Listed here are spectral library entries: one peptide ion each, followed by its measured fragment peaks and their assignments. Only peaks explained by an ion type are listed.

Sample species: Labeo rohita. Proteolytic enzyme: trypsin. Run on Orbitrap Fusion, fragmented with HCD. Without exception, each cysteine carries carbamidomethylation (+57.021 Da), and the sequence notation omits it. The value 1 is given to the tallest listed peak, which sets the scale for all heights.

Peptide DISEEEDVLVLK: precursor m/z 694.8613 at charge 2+
129.1013 | 0.076 <y1-H2O>
130.0854 | 0.048 <y1-NH3>
147.1117 | 0.095 <y1>
201.1219 | 1.000 <a2>
229.1168 | 0.235 <b2>
260.1953 | 0.106 <y2>
298.1389 | 0.056 <b3-H2O>
316.1489 | 0.037 <b3>
346.1239 | 0.037 <internal SEE>
359.2629 | 0.080 <y3>
427.1777 | 0.037 <b4-H2O>
472.3462 | 0.084 <y4>
815.4788 | 0.121 <y7>
944.5246 | 0.193 <y8>
1073.5682 | 0.098 <y9>
1160.5977 | 0.347 <y10>
ID confidence: 99%